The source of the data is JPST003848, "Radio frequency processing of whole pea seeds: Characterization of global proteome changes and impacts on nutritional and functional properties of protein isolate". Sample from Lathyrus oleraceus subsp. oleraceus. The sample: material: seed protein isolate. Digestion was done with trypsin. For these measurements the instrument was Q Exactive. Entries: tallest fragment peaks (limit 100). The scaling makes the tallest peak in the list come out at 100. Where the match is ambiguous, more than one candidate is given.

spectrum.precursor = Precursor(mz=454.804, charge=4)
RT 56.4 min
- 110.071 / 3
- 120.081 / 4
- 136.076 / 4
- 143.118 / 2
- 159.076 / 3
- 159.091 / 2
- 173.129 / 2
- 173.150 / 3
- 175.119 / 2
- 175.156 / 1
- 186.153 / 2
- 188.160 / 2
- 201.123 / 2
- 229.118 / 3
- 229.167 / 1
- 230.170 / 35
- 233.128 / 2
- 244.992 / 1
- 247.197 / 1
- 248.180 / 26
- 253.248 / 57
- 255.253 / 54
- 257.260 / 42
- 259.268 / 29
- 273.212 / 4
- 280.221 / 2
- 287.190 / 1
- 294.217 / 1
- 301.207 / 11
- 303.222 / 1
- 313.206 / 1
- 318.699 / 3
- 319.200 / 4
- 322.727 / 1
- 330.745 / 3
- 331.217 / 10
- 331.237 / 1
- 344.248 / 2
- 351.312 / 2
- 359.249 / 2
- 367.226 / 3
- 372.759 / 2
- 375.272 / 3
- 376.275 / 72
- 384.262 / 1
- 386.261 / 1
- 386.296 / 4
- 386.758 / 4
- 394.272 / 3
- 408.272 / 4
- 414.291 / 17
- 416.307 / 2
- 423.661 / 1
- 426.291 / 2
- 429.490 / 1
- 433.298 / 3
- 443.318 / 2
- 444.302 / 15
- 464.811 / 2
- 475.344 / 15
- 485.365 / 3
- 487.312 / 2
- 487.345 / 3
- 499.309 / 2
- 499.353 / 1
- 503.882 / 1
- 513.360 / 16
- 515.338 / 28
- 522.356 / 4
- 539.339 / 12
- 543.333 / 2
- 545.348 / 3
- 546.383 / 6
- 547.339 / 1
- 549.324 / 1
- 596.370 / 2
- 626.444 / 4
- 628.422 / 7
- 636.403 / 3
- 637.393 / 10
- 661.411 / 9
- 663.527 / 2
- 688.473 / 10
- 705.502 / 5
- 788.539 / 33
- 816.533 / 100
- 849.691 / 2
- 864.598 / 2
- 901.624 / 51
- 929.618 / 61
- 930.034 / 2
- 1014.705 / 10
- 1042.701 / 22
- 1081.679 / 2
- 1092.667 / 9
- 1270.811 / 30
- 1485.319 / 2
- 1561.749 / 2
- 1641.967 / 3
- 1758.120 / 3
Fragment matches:
  376.275 y1
  475.344 y2
  546.383 y3
  661.411 y4
  294.217 b1²⁺
  688.473 b2
  816.533 b3
  929.618 b4
  1042.701 b5
  1270.811 b7
  359.249 y1-NH3
  788.539 a3
  901.624 a4
  1014.705 a5
  230.170 tag ion
Candidate: [TMT6plex]-K[TMT6plex]TQLILDAVK[TMT6plex] [very high]
Mods: a TMT 6/10/11-plex tag on the N-terminus, a TMT 6/10/11-plex tag on K1 and a TMT 6/10/11-plex tag on K10
Molecular formula: C75[13C]12H153N16[15N]3O21
Theoretical neutral mass: 1815.1802 Da
Share of listed intensity explained: 47%
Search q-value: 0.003
Protein match: Gfo/Idh/MocA-like oxidoreductase N-terminal domain-containing protein (KIW84_012615, A0A9D5GWY1)
Position in protein: 338-347
Measured neutral mass: 1815.187 Da
Order not shown by the fragments: none